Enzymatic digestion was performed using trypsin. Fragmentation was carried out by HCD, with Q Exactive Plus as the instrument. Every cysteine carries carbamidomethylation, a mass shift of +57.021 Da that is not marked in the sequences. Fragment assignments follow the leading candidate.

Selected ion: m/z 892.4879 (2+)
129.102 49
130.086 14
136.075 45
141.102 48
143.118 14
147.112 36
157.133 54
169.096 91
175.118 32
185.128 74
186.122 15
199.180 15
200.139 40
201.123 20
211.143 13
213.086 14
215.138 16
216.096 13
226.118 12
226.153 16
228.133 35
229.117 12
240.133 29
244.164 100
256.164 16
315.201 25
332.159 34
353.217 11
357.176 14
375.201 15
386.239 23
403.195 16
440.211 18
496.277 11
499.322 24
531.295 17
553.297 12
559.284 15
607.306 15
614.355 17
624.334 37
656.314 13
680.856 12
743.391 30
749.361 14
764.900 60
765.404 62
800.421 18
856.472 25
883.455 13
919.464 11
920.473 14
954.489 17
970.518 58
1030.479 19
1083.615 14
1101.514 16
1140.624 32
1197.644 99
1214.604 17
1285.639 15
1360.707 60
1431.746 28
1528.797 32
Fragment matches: 244.164 [y2], 1197.644 [y12], 169.096 [internal-AP], 185.128 [b2], 765.404 [y15²⁺ M+1], 1360.707 [y13], 764.900 [y15²⁺], 970.518 [y9], 157.133 [a2], 129.102 [y1-H2O], 141.102 [internal-AP-CO], 136.075 [immonium Y], 200.139 [internal-IN-CO], 147.112 [y1], 228.133 [internal-IN], 332.159 [internal-PAY], 1140.624 [y11], 1528.797 [y15], 743.391 [y7], 240.133 [internal-APA], 1431.746 [y14], 315.201 [y3], 856.472 [y8], 499.322 [y5], 386.239 [y4], 201.123 [internal-DI-CO], 800.421 [y16²⁺], 614.355 [y6], 403.195 [internal-APAY], 226.153 [y2-H2O], 256.164 [b3], 559.284 [internal-PAYGGI], 1285.639 [b13], 130.086 [y1-NH3], 357.176 [internal-NLE], 680.856 [y13²⁺], 229.117 [internal-DI], 353.217 [b4]
Best match: AIAPAYGGINLEDIAAPK (good)
Share of listed intensity explained: 77%
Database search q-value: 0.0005
Neutral mass: 1782.961 Da
Residues whose order the peaks leave open: A1-I2, G8-I9